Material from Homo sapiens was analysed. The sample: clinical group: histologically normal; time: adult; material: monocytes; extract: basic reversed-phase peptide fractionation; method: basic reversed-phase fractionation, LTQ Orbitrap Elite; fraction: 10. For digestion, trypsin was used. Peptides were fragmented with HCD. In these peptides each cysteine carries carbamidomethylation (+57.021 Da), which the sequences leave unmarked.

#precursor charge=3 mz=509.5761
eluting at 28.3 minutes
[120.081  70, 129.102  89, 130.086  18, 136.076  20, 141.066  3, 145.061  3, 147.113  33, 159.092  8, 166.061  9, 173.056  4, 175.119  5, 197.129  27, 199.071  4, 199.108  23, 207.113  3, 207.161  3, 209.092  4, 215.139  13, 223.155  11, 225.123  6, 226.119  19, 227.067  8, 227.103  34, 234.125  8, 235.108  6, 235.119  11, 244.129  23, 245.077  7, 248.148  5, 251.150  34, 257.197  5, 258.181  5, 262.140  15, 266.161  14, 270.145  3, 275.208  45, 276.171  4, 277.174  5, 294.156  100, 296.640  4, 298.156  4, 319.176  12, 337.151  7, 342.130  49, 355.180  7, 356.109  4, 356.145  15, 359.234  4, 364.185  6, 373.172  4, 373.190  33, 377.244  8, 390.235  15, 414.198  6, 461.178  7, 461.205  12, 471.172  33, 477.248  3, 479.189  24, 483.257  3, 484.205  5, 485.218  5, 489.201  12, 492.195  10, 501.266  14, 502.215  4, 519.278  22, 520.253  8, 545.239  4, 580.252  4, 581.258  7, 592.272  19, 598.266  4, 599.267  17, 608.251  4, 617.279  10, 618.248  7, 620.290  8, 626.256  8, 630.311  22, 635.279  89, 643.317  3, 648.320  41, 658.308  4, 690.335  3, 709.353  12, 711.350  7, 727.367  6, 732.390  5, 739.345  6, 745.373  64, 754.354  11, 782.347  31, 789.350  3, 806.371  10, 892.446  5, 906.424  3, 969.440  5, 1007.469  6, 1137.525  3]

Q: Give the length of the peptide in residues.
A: Residues: 12.

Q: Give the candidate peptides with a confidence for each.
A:
  [+43.0058]-LHPEDFPEEDKK - confident, 99%

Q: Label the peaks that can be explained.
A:
- 294.156: b2
- 129.102: a1
- 635.279: b5
- 120.081: immonium F
- 745.373: y6
- 342.130: int(PED)
- 275.208: y2
- 648.320: y5
- 227.103: int(PE)
- 147.113: y1
- 373.190: y6^2+
- 471.172: int(PEED)
- 782.347: b6
- 479.189: int(HPED)
- 244.129: int(DK)
- 199.108: int(PE-CO)
- 630.311: y5-H2O
- 519.278: y4
- 130.086: y1-NH3
- 599.267: int(PEEDK)
- 356.145: int(PEE)
- 390.235: y3
- 501.266: y4-H2O
- 266.161: a2
- 489.201: int(PEDF)
- 754.354: a6
- 235.119: int(HP)
- 520.253: b4
- 227.067: int(ED-H2O)
- 245.077: int(ED)
- 364.185: y6-H2O^2+
- 1007.469: y8
- 727.367: y6-H2O
- 258.181: y2-NH3
- 892.446: y7
- 257.197: y2-H2O
- 373.172: int(EDK)
- 502.215: int(EEDK)
- 209.092: int(PE-H2O)

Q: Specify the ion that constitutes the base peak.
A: The signal at m/z 294.156 is annotated b2: the first 2 residues (LH), charge 1+.

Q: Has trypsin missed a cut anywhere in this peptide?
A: Total missed: 1 (after K11).

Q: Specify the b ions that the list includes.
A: b2, b4, b5 and b6.

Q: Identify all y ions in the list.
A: y1, y2, y3, y4, y5, y6, y7 and y8.